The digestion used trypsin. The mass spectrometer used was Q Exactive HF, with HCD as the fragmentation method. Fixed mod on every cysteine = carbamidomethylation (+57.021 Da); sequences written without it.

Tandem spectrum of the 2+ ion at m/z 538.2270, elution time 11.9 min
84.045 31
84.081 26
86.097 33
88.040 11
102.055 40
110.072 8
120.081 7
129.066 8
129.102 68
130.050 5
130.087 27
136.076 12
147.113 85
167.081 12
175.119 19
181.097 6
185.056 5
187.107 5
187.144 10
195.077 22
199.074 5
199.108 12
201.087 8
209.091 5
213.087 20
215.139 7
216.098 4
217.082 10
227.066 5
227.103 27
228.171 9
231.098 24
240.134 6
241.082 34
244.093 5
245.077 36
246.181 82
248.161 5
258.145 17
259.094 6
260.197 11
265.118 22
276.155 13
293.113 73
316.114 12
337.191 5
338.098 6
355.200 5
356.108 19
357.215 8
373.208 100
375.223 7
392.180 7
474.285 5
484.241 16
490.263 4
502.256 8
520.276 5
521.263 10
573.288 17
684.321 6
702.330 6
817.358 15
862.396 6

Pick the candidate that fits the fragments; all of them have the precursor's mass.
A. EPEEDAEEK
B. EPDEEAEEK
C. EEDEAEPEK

Answer: C

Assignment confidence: 0.99
Peak identities:
  84.045 immonium E-H2O
  84.081 immonium K-NH3
  88.040 immonium D
  102.055 a1+
  129.102 y1-H2O+
  130.087 y1-NH3+
  147.113 y1+
  231.098 a2+
  241.082 b2-H2O+
  258.145 y2-H2O+
  259.094 b2+
  276.155 y2+
  316.114 DEA internal
  355.200 y3-H2O+
  356.108 b3-H2O+
  373.208 y3+
  484.241 y4-H2O+
  502.256 y4+
  573.288 y5+
  684.321 y6-H2O+
  702.330 y6+
  817.358 y7+